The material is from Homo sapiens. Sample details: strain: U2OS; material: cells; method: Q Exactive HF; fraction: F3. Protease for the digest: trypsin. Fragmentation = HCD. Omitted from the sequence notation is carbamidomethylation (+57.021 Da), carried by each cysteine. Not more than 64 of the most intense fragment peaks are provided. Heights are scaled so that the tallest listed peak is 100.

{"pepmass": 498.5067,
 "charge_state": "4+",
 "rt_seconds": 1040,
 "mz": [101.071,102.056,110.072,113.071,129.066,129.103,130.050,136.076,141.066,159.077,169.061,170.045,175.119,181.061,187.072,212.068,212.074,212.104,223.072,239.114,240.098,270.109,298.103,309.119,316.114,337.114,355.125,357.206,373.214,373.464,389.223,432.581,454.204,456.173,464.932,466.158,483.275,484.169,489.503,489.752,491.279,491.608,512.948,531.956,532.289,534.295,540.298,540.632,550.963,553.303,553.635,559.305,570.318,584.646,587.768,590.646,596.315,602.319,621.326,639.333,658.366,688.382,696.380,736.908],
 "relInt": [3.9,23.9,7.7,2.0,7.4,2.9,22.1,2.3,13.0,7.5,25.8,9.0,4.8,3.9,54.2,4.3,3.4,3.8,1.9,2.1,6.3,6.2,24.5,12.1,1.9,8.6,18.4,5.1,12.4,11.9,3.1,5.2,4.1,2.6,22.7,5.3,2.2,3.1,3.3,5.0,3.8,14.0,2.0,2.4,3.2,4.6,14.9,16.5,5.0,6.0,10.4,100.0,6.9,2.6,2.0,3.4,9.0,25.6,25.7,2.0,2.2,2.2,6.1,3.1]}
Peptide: EGEGEPPRGQLQPSRPTR
Est. probability: 99%
Mods: none | Calculated monoisotopic mass: 1989.9980 Da | Precursor mass error: -0.2 ppm | Share of listed intensity explained: 62% | Bond coverage: 9 of 17 | Protein's organism: Homo sapiens
Peak labels:
- y15^3, 559.31
- b2, 187.07
- b2-H2O, 169.06
- y17^3, 621.33
- y16^3, 602.32
- b3-H2O, 298.10
- a1, 102.06
- y12^3, 464.93
- b4-H2O, 355.13
- y14^3 M+1, 540.63
- y14^3, 540.30
- a2, 159.08
- y10^2, 570.32
- y6-NH3, 696.38
- y11^3, 432.58
- y6^2, 357.21
- y1, 175.12
- Imm-Q, 101.07
- y13-NH3^2, 736.91
- b5-H2O, 484.17
- y12-NH3^2, 688.38
- b3, 316.11